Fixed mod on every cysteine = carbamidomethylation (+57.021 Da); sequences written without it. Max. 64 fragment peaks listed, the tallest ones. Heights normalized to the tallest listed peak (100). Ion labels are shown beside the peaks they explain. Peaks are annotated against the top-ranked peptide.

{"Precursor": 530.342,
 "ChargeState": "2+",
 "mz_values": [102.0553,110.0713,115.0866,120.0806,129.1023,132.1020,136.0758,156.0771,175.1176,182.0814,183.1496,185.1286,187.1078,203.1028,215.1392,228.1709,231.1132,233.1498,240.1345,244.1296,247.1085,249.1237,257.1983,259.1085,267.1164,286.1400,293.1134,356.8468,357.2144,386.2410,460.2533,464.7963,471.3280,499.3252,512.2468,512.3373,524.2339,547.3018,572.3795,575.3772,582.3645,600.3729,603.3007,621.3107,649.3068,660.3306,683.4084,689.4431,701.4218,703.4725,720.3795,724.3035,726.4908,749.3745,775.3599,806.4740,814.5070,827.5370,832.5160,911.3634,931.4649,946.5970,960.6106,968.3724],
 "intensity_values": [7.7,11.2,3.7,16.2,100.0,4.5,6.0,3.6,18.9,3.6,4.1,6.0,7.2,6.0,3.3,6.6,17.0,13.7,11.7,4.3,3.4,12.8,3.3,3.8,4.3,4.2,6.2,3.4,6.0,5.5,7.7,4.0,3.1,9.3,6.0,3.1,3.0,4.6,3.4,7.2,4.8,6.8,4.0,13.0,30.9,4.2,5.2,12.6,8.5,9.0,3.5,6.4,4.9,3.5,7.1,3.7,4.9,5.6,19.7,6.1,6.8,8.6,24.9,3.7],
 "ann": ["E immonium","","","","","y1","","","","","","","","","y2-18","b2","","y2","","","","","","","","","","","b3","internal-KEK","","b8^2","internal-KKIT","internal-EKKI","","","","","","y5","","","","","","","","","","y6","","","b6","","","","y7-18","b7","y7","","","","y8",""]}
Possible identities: {"VKEKKITTL": 0.99}
Modifications: none
Bonds covered: 7 of 8
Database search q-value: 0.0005
Neutral mass: 1058.669 Da

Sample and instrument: Species of origin: Caenorhabditis elegans. Recorded for this sample: strain: syp-4::ha(ie29); gfp::cosa-1(meIs8); genotype: HA-tagged SYP-4, GFP-tagged COSA-1; material: meiotic nuclei from germline; time: young adult (48 hours after L1); medium: peptone-enriched nematode growth medium with E. coli OP50; treatment: bait: anti-HA antibody (SYP-4::HA); extract: anti-HA immunoprecipitation, in-gel digestion. The digestion used chymotrypsin.